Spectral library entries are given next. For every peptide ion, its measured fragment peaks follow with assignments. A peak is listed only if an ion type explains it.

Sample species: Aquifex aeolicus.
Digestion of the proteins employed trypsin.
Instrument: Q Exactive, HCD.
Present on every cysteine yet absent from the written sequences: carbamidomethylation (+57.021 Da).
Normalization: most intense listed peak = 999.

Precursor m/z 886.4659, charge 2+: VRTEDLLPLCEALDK
256.175 52 b2
262.139 305 y2
361.117 66 int CEA
371.173 38 int PLC
375.224 155 y3
446.261 178 y4
462.762 37 b8++
486.263 48 b4
500.215 85 int PLCE
571.257 49 int PLCEA
575.302 70 y5
601.294 378 b5
714.379 127 b6
735.338 75 y6
827.460 999 b7
877.457 101 p-H2O++
945.468 555 y8
1037.597 161 b9
1058.556 86 y9
1171.634 198 y10
1197.619 57 b10
1326.672 179 b11
1397.710 246 b12
1482.796 96 a13
1510.809 172 b13
1516.754 66 y13
1625.812 223 b14
Chance of being right: 0.99